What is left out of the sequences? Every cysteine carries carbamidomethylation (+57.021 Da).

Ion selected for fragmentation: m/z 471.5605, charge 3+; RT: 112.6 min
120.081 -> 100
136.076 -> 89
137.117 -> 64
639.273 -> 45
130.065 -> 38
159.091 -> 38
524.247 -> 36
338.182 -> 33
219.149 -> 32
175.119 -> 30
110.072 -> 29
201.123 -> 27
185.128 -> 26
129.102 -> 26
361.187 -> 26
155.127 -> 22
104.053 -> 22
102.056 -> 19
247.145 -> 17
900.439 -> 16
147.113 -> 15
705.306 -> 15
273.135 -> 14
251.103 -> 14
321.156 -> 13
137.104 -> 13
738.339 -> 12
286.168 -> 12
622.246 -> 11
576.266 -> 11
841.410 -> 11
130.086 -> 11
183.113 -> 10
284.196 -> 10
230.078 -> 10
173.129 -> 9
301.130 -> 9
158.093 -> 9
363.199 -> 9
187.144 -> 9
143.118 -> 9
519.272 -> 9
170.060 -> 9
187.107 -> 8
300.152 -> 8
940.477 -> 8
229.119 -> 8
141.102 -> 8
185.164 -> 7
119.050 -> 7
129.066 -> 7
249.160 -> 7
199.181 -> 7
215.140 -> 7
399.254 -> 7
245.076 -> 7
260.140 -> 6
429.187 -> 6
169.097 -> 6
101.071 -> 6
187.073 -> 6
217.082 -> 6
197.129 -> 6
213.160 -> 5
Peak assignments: 175.12 y1 +R, 338.18 y2 +Y, 524.25 y4 +GE, 639.27 y5 +D, 738.34 y6 +V, 247.15 b2 +FV, 361.19 b3 +N, 158.09 y1-NH3, 321.16 y2-NH3, 622.25 y5-NH3, 219.15 a2, 187.07 int. GE, 273.14 int. NW-CO, 301.13 int. NW, 429.19 int. NWQ, 101.07 imm(Q), 102.06 imm(E), 120.08 imm(F), 136.08 imm(Y), 159.09 imm(W)
ID: FVNWQVDGEYR
Assignment confidence: 99%
Modifications: none
Calculated monoisotopic mass: 1411.6521 Da
Error: +5.4 ppm
Source protein: Mitochondrial import receptor subunit TOM40 homolog (TOMM40, O96008)
Location: 185-195
Protein's organism: Homo sapiens
Order not shown by the fragments: F1-V2, W4-Q5, G8-E9

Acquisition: The analysed material came from Homo sapiens. For digestion, trypsin was used. Spectra were acquired by HCD fragmentation.